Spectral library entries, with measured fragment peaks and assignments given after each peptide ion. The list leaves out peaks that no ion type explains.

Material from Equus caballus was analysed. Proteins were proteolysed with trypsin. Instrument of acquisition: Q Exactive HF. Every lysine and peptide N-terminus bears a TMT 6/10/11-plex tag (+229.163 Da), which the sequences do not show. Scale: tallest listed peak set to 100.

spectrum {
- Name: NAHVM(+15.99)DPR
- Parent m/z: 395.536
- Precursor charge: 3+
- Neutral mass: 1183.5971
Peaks
110.072[52] [H immonium] 112.087[2] [R-NH3 immonium] 157.108[1] [y1-H2O] 158.092[4] [y1-NH3] 175.119[31] [y1]
209.139[1] [internal-HV-CO] 230.170[2] [intact tag] 237.134[1] [internal-HV] 254.161[4] [y2-H2O] 255.145[10] [y2-NH3]
263.069[2] [internal-M(+15.99)D] 272.171[100] [y2] 276.658[29] [b3++] 316.218[2] [a1] 326.192[6] [b4++]
344.213[14] [b1] 387.255[14] [a2] 399.710[2] [b5++] 415.250[44] [b2] 457.223[2] [b6++]
470.236[1] [y4-CH4SO] 524.314[9] [a3] 534.233[1] [y4] 552.309[28] [b3] 569.304[2] [y5-CH4SO]
651.376[1] [b4]
}
Estimated probability: 99%

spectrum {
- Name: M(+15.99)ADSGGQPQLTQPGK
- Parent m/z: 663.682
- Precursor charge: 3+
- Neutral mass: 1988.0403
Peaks
186.087[4] [internal-GQ] 197.128[3] [internal-LT-H2O] 198.123[8] [internal-QP-CO] 212.103[2] [internal-TQ-H2O] 215.139[3] [internal-LT]
226.118[46] [internal-QP] 230.113[3] [internal-TQ] 230.170[32] [intact tag] 265.678[7] [y3++] 339.202[8] [internal-PQL]
376.275[20] [y1] 377.205[3] [b1] 433.297[19] [y2] 440.250[3] [internal-PQLT] 448.242[2] [b2]
499.271[7] [b3-CH4SO] 530.350[100] [y3] 563.268[7] [b3] 586.303[3] [b4-CH4SO] 640.398[3] [y4-H2O]
641.381[9] [y4-NH3] 643.326[3] [b5-CH4SO] 650.302[5] [b4] 658.408[7] [y4] 700.346[8] [b6-CH4SO]
707.322[9] [b5] 759.455[15] [y5] 764.344[11] [b6] 828.404[30] [b7-CH4SO] 864.407[9] [a7]
872.540[5] [y6] 892.402[48] [b7] 1053.513[3] [b9-CH4SO] 1117.511[3] [b9]
}
Estimated probability: 99%

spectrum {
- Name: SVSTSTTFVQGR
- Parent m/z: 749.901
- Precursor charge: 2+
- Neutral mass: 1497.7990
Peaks
112.087[12] [R-NH3 immonium] 120.081[58] [F immonium] 157.108[4] [y1-H2O] 158.092[22] [y1-NH3] 175.119[54] [y1]
215.114[9] [y2-NH3] 219.149[4] [internal-FV-CO] 221.128[4] [internal-TF-CO] 228.134[9] [internal-VQ] 230.170[100] [intact tag]
232.140[15] [y2] 247.144[3] [internal-FV] 249.123[4] [internal-TF] 289.207[24] [a1] 317.202[71] [b1]
343.172[17] [y3-NH3] 360.199[13] [y3] 388.275[26] [a2] 398.260[5] [b2-H2O] 416.270[36] [b2]
442.241[4] [y4-NH3] 459.267[12] [y4] 475.307[6] [a3] 485.291[4] [b3-H2O] 503.302[21] [b3]
576.354[5] [a4] 586.339[7] [b4-H2O] 604.350[17] [b4] 606.335[12] [y5] 673.372[6] [b5-H2O]
691.381[18] [b5] 707.383[10] [y6] 740.901[27] [prec-H2O++] 764.434[3] [a6] 774.420[11] [b6-H2O]
792.430[16] [b6] 808.430[13] [y7] 865.482[6] [a7] 875.467[30] [b7-H2O] 893.477[45] [b7]
895.462[19] [y8] 996.511[23] [y9] 1012.550[13] [a8] 1022.536[16] [b8-H2O] 1040.546[31] [b8]
1065.532[4] [y10-H2O] 1083.543[56] [y10] 1111.618[5] [a9] 1139.612[17] [b9] 1182.611[27] [y11]
1267.669[5] [b10]
}
Estimated probability: 99%